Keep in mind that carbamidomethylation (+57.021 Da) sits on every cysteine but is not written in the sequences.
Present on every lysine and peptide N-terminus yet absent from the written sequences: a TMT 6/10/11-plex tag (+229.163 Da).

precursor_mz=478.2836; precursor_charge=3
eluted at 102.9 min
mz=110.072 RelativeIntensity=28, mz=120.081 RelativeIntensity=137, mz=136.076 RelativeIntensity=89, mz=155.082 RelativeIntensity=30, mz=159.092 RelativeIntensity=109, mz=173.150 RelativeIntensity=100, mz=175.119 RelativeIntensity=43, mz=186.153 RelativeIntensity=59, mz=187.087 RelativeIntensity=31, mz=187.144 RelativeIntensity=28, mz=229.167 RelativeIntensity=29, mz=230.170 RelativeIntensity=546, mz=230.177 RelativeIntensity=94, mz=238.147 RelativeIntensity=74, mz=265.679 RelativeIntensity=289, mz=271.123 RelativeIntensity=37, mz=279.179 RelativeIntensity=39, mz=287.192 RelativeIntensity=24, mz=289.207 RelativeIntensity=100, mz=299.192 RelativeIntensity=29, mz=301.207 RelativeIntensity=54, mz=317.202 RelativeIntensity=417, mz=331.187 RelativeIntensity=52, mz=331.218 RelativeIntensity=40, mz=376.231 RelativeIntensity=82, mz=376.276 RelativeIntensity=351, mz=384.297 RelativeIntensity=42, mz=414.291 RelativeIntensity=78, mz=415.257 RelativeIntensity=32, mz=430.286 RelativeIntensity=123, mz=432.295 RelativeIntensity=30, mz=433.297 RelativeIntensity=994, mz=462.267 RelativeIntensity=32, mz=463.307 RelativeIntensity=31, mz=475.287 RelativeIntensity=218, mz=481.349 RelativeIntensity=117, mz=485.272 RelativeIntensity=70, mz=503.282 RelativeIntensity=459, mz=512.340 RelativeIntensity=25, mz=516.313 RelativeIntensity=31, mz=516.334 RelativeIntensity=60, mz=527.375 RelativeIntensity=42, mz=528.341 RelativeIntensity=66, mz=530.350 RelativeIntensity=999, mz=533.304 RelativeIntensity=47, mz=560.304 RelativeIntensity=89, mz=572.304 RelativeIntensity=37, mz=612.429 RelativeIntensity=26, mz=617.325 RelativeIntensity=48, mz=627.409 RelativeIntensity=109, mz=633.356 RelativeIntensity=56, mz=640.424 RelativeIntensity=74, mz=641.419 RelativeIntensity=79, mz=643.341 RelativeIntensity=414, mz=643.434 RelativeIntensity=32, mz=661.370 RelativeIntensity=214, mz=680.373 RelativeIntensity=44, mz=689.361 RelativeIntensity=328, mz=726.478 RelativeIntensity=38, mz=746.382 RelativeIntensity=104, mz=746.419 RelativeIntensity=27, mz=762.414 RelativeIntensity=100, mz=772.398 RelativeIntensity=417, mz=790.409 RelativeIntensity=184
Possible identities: {"SWWTLPGK": "99%"}
Modifications: only the fixed ones
Theoretical neutral mass: 1431.8280 Da
Share of listed intensity explained: 67%
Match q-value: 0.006
Protein match: Epithelial membrane protein 3 (EMP3, P54852)
Taxon: Homo sapiens
Assignments: 376.276: y(1) | 433.297: y(2) | 530.350: y(3) | 265.679: y(3) 2+ | 643.434: y(4) | 317.202: b(1) | 503.282: b(2) | 689.361: b(3) | 790.409: b(4) | 512.340: y(3)-H2O | 726.478: y(5)-H2O | 485.272: b(2)-H2O | 772.398: b(4)-H2O | 289.207: a(1) | 475.287: a(2) | 661.370: a(3) | 762.414: a(4) | 155.082: internal-PG | 159.092: immonium W | 230.170: tag ion

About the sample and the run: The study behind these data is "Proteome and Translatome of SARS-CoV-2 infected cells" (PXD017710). The sample analysed here came from Homo sapiens. Experimental condition: run type: fraction series; material: cells; fraction: 8. Proteins were proteolysed with trypsin. Data were collected with HCD fragmentation on Q Exactive HF.